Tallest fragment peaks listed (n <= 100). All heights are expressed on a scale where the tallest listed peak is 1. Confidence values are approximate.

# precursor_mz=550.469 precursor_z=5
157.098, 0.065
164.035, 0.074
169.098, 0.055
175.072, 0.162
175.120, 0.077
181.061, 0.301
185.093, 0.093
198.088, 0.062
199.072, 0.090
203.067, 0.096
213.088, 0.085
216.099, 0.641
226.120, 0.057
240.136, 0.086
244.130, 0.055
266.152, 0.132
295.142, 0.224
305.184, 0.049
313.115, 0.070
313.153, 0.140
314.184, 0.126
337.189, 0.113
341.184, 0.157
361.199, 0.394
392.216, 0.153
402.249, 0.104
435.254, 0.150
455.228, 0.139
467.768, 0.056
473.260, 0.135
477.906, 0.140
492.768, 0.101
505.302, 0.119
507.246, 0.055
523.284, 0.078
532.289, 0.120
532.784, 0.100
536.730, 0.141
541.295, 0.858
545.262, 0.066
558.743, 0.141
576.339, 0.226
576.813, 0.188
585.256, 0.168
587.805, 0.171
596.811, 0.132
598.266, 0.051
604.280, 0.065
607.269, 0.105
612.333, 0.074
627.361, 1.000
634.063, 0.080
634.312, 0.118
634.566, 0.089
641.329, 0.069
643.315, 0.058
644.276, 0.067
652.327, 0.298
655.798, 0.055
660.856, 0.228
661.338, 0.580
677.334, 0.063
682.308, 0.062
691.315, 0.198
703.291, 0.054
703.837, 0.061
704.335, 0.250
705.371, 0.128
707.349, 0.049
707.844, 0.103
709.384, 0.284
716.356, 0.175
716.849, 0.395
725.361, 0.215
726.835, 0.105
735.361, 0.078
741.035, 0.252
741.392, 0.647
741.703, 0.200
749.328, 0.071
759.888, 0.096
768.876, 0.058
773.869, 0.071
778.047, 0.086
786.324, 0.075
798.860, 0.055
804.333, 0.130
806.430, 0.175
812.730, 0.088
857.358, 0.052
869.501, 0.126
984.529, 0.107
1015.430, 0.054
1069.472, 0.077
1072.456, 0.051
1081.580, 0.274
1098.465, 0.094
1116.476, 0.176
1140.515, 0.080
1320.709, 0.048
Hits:
1) SQPSQPSDHHETPPAAPDKNPQNIR, probability 0.99
Source protein: Neural cell adhesion molecule L1-like protein (CHL1, A0A6J2CCV9)
Protein positions: 711-735
Neutral mass: 2747.309 Da
Order not shown by the fragments: S1-Q2, S4-Q5, P6-D8, H9-T12, K19-N20, P21-Q22, N23-I24
Peak identities:
PS-CO internal	157.098
PA internal	169.098
y1	175.120
PS internal	185.093
b2-H2O	198.088
b2-NH3	199.072
PD internal	213.088
b2	216.099
QP internal	226.120
PAA internal	240.136
DK internal	244.130
PPA internal	266.152
b3-H2O	295.142
b3	313.153
y5^2	314.184
PPAA internal	337.189
PDK internal	341.184
y9^3	361.199
y3	402.249
y7^2	435.254
PDKN internal	455.228
y13^3	473.260
y8^2	492.768
y9-H2O^2	532.289
y9-NH3^2	532.784
y9^2	541.295
y10^2	576.813
y11^2	612.333
y5	627.361
y17^3	641.329
y12^2	660.856
y13^2	709.384
y20^3	741.035
b15^2	798.860
y22^3	812.730
y7	869.501
y8	984.529
y9	1081.580
y12	1320.709
Another precursor seems to contribute: DSQEEEKTEALSSAK/3 at m/z 551.26, with b2 203.067, y3 305.184, y4 392.216, y5 505.302, y6 576.339, y8 806.430

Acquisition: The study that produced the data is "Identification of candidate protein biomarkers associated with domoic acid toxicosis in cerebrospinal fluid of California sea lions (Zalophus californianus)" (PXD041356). The sample under study is from Zalophus californianus. Digestion: trypsin. Instrument: Orbitrap Fusion Lumos.